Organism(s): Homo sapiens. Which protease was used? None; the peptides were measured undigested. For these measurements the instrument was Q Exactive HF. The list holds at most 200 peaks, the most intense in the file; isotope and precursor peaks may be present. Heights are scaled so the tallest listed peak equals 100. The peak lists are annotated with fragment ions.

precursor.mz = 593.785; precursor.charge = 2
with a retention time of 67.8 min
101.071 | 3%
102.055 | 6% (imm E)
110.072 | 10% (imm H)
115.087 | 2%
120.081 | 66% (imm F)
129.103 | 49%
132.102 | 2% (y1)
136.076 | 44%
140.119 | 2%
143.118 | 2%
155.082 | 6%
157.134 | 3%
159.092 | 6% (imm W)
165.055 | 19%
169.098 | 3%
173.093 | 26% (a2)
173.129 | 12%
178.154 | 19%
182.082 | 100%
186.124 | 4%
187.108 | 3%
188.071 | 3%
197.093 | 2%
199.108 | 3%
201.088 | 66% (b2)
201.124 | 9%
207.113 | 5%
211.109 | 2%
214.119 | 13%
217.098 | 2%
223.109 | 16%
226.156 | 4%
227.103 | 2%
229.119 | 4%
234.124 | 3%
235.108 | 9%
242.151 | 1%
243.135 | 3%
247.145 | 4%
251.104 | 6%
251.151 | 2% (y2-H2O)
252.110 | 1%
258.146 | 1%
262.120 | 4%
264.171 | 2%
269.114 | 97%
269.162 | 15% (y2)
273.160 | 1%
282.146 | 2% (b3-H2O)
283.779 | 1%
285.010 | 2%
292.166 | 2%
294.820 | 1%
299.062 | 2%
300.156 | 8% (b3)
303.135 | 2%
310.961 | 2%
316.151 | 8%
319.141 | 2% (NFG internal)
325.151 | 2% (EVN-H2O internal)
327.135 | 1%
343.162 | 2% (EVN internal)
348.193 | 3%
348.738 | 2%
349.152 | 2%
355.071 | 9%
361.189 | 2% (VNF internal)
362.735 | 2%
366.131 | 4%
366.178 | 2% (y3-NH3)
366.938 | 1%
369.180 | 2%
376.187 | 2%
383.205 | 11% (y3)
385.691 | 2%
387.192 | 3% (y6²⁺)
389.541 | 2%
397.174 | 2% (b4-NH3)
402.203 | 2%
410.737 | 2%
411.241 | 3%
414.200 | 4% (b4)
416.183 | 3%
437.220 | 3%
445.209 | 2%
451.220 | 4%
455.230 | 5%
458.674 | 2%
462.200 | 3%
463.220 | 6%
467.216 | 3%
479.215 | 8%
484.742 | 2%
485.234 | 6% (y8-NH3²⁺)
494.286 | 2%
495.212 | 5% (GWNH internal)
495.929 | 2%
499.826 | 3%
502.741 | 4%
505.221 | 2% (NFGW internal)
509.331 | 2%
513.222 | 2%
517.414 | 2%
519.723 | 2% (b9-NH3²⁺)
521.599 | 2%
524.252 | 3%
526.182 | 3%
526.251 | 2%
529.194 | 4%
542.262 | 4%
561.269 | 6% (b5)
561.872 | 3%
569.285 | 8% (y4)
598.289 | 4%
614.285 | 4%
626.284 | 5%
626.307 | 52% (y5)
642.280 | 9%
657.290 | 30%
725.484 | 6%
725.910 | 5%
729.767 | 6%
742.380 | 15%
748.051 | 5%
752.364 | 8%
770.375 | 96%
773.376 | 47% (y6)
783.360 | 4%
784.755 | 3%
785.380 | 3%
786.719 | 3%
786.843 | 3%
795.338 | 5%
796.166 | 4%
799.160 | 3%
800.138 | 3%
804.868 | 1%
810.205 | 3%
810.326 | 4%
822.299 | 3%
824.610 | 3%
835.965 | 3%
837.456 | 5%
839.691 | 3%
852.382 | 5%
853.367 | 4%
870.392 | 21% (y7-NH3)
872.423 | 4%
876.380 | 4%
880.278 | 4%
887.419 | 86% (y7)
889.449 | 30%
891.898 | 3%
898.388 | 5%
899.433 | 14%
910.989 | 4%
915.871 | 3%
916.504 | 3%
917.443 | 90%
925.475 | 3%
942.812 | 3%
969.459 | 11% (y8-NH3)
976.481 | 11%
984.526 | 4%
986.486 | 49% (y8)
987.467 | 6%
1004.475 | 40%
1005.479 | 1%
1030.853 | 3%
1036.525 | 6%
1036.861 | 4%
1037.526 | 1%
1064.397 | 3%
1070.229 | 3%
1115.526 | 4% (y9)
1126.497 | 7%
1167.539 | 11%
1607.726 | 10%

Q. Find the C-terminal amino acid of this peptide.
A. Leucine or isoleucine, L/I.

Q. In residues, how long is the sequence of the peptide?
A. Its length is 10 residues.

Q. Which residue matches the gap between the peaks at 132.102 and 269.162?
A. The spacing comes out at 137.060. That corresponds to histidine (H), residue mass 137.059.

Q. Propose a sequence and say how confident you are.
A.
#1 AEVNFGWNHL | 0.99

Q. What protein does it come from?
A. Wolframin (WFS1, O76024), residues 393 to 402.

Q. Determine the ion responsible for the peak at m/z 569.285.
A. That peak, m/z 569.285, is y4: the last 4 residues (WNHL), charge 1+.